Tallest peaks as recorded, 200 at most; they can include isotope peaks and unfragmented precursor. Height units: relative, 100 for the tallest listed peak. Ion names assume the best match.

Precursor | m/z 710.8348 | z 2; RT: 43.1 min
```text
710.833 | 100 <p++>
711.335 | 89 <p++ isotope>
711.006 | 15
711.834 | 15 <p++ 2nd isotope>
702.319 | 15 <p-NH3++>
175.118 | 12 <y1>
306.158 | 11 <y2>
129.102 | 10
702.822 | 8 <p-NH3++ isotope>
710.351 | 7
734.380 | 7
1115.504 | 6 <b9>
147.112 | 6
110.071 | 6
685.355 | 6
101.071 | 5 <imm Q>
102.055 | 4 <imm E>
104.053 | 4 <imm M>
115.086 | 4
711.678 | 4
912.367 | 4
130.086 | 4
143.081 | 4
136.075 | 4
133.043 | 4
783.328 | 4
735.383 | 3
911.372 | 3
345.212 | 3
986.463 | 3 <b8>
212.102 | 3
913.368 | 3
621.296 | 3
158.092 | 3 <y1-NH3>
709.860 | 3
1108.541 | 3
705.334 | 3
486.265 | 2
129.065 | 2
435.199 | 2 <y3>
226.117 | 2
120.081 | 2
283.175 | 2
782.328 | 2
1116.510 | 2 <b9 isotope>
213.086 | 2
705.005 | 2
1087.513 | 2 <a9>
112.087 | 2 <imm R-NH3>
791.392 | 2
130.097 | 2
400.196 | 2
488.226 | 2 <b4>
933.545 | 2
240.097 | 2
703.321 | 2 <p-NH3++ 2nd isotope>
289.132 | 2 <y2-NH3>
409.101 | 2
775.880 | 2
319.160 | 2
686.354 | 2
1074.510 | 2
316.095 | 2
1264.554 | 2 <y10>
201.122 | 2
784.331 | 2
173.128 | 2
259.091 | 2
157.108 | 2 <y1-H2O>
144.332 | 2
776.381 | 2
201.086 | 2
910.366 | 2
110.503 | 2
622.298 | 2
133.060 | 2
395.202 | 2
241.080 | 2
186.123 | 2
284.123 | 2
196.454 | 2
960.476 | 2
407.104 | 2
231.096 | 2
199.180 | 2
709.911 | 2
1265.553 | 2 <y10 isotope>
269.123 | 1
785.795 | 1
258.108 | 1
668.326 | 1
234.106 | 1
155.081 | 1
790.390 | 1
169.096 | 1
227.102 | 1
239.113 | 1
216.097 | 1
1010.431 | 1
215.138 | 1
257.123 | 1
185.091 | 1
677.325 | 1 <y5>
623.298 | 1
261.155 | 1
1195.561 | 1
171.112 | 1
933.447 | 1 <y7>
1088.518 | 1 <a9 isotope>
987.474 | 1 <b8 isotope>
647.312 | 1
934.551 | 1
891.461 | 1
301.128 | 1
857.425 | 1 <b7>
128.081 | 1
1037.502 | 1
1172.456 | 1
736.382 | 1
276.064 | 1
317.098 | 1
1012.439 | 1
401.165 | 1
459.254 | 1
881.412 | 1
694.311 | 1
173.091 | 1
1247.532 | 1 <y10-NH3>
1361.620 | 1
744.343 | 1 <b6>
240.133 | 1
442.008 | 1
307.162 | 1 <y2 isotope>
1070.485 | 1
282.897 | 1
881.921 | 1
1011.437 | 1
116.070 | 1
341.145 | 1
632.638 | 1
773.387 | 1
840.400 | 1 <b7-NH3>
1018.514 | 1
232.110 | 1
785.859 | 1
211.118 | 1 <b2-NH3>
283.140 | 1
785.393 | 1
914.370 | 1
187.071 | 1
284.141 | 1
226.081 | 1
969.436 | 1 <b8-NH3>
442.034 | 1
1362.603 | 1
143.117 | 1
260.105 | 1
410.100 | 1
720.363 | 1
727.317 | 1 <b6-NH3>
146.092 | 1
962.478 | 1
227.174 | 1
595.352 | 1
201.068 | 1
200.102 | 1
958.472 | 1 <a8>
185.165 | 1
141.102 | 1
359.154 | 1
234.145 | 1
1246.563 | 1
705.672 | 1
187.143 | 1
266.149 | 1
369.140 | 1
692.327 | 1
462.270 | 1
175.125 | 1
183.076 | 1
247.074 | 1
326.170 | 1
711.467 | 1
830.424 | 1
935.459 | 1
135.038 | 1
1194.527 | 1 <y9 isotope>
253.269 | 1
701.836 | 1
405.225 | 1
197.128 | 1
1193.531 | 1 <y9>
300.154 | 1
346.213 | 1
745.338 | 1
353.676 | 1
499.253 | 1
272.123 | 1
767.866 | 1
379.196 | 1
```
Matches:
- RAMEQQLEEMR | 0.99
Calculated mass: 1419.6599 Da; Mass error: -3.4 ppm; Explained intensity: 51%; Cleavages seen: 8 of 10; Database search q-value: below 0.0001; From protein: Myosin-9 (MYH9, A0A671YF00); Position in protein: 1540-1550; Species: Sparus aurata; Observed mass: 1419.655 Da; Residues whose order the peaks leave open: M3-E4
Probable co-eluting peptide: AAEEQVASEAIGDK, charge 2, m/z 709.34; its peaks: 143.081 b2; 147.112 y1; 272.123 b3; 319.160 y3; 401.165 b4; 790.390 y8

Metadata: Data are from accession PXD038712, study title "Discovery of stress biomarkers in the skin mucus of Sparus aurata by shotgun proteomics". Organism: Sparus aurata. Experimental condition: material: skin mucus; treatment: hypoxia. Digestion of the proteins employed trypsin. Tandem mass spectra were obtained on Q Exactive.